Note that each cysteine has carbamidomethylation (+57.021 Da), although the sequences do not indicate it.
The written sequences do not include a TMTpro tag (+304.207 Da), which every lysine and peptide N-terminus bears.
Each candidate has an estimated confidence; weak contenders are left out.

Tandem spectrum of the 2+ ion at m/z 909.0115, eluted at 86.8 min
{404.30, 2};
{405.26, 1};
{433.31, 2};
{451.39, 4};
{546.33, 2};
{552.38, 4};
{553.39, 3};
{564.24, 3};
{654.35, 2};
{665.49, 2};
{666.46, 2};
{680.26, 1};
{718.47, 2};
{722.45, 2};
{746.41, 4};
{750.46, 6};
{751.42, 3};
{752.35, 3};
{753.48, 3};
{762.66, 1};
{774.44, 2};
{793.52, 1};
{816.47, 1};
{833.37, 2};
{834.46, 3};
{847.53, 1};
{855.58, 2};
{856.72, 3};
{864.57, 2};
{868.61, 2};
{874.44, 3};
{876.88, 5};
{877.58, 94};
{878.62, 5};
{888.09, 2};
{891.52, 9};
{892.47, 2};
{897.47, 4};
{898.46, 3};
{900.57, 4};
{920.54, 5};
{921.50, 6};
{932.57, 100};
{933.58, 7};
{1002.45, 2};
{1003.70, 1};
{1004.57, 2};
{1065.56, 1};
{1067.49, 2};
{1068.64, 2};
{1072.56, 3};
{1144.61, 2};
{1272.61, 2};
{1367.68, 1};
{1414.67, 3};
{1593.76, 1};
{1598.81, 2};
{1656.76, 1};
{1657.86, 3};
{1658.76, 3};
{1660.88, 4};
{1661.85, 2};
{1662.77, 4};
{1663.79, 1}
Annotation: 451.39 [y1 +K], 552.38 [y2 +T], 665.49 [y3 +I], 920.54 [y6 +PAS], 404.30 [b1 +V], 564.24 [b2 +C], 750.46 [b4 +SV], 897.47 [b5 +M[+15.9949]], 1065.56 [b7 +PA], 751.42 [b4 isotope]
Rank 1: VCSVM[+15.9949]PASITK [fairly confident]
Mods: oxidation on M5
Chemical formula: C66[13C]14H139N15[15N]4O23S2
Theoretical neutral mass: 1816.0084 Da
Mass error: +0.0 ppm
Matched intensity: 9%
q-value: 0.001
Protein: Proactivator polypeptide-like 1 (PSAPL1, Q6NUJ1)
Residues: 324-334
Species: Homo sapiens
Measured neutral mass: 1816.008 Da

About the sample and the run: Derived from Homo sapiens. Experimental condition: strain: HEK293; material: streptavidin pulldown of cell lysate; extract: biotinylated proteins (BASU proximity labelling, streptavidin enrichment); mixed conditions: ZIKV sfRNA-BoxB or control RNA motif, Zika virus or mock infection. Peptides were produced with trypsin as the protease. MS instrument: Q Exactive HF | fragmentation: CID. Fragment masses are of low resolution, good to about 0.5 m/z.